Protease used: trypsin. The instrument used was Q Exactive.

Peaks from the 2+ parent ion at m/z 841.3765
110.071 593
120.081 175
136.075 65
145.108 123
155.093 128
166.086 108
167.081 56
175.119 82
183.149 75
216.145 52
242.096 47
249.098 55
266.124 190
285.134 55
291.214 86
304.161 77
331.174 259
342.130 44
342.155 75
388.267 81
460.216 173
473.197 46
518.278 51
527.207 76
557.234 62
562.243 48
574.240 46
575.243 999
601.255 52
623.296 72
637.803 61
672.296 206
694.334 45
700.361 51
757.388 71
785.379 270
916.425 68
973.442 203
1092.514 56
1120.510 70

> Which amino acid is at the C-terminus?
That is phenylalanine (F).

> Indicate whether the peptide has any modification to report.
Yes. Modification(s): an iTRAQ 4-plex tag on the N-terminus.

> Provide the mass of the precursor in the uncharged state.
In daltons, 1680.738, from (m/z − 1.00728) × 2.

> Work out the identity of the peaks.
166.086	y1
562.243	y4
216.145	b1
331.174	b2
460.216	b3
575.243	b4
672.296	b5
785.379	b6
916.425	b7
973.442	b8
1120.510	b9
557.234	b4-H2O
757.388	a6
1092.514	a9
266.124	internal HQ
285.134	internal FH
342.130	internal EDP
342.155	internal GFH
473.197	internal MGFH
110.071	imm. H
120.081	imm. F
145.108	intact tag

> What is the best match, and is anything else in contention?
[+144.1021]-ADEDPIMGFHQMF
Confidence: 99%
Runners-up: none

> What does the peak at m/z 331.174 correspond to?
m/z 331.174 corresponds to b2, i.e. the first 2 residues (AD), charge 1+.

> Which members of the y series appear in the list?
y1 and y4.

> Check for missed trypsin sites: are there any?
Zero missed sites.